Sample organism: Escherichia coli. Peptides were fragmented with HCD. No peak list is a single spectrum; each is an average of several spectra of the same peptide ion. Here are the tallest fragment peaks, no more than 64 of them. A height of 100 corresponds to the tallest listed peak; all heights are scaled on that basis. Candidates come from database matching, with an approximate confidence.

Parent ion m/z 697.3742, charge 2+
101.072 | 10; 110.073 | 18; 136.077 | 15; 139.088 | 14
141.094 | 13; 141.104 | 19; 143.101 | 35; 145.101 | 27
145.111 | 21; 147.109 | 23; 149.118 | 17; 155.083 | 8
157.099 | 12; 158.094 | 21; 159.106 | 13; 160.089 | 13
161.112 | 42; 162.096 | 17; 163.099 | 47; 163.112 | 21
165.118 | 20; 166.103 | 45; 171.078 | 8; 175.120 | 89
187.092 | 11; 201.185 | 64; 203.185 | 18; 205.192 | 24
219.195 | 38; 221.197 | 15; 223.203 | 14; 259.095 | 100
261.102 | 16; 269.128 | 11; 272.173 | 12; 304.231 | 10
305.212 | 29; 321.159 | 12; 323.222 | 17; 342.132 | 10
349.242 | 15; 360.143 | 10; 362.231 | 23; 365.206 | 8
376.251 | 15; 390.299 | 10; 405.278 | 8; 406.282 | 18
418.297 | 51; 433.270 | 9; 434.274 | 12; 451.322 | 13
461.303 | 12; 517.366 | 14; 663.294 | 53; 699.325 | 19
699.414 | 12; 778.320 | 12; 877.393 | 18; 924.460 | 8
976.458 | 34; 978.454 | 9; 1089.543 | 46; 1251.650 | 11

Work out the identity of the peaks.
175.120 -> y1 +R, 663.294 -> y5, 778.320 -> y6 +D, 877.393 -> y7 +V, 976.458 -> y8 +V, 418.297 -> b1 +[+304.2054]-L, 517.366 -> b2 +V, 158.094 -> y1-NH3, 101.072 -> imm Q, 305.212 -> tag ion

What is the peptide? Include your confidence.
{"[+304.2054]-LVVDC[+57.0215]AQER": "99%"}

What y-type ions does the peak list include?
y1, y5, y6, y7 and y8.

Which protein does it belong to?
ATP-dependent RNA helicase HrpB (hrpB, P37024), residues 286 to 294.

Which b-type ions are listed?
b1 and b2.